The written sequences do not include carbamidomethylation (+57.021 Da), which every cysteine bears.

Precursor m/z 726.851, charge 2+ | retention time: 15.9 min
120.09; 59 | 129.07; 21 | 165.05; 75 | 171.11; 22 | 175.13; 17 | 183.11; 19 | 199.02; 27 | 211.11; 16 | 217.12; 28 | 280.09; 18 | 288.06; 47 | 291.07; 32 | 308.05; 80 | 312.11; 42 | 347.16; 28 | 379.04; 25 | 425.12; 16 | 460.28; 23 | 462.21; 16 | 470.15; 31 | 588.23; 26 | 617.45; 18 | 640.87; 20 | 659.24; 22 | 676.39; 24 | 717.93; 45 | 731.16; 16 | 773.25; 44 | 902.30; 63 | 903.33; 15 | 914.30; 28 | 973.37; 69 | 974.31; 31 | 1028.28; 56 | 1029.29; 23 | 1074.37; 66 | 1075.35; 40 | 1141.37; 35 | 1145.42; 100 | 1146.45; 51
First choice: FCATAENAQLTAR
Chance of being right: 0.99
Alternatives: -
PTMs: only the fixed ones; Calculated mass: 1451.6827 Da; Matched intensity: 54%; Bonds covered: 10 of 12; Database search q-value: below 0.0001; Protein: Protein virilizer (vir, Q9W1R5); Protein positions: 1618-1630; Species: Drosophila melanogaster; Precursor neutral mass: 1451.687 Da; Order taken from the database: F1-C2, T11-A12
Peak labels: 175.13 (y1), 280.09 (a2), 308.05 (b2), 347.16 (y3), 379.04 (b3), 460.28 (y4), 462.21 (b4-18), 588.23 (y5), 659.24 (y6), 717.93 (parent-18^2), 773.25 (y7), 902.30 (y8), 903.33 (y8 iso1), 973.37 (y9), 974.31 (y9 iso1), 1074.37 (y10), 1075.35 (y10 iso1), 1145.42 (y11), 1146.45 (y11 iso1)

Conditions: Species in the dataset: Drosophila melanogaster and Homo sapiens. Conditions of this sample: strain: S2. Cleaved with trypsin. Analysis was carried out on Orbitrap Fusion. Fragment tolerance: 0.5 m/z.